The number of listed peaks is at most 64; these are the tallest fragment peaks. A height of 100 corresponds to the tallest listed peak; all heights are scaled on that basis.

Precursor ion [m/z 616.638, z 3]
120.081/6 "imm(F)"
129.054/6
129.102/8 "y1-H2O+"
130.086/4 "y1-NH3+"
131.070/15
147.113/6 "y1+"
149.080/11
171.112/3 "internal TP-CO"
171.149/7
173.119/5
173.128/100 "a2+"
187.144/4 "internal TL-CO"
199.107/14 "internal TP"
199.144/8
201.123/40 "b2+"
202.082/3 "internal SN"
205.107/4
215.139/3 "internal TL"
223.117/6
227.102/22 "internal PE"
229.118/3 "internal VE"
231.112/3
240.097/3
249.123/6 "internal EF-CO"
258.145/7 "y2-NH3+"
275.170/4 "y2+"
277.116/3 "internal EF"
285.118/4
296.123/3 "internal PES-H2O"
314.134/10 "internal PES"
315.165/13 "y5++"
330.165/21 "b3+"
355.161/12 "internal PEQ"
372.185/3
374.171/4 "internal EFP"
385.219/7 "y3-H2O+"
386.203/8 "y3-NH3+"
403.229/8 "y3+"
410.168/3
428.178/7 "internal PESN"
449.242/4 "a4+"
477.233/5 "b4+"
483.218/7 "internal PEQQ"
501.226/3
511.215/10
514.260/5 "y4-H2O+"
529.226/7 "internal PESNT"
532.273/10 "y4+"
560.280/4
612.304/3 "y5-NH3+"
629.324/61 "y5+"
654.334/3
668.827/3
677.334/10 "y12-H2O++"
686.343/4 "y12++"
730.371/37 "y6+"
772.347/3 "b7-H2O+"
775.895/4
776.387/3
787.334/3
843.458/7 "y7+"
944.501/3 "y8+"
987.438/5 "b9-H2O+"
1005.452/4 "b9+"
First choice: TVEFPESNTLTPEQQK, probability 99%
Molecular formula: C80H126N20O30; Backbone bonds with an ion: 11 of 15; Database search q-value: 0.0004; Precursor neutral mass: 1846.892 Da; Peptide ends: one end was not made by the enzyme; Order taken from the database: T1-V2, P5-N8

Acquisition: The sample was taken from Marchantia polymorpha. The proteins were cleaved with trypsin. Acquired on Orbitrap Exploris 480 with HCD.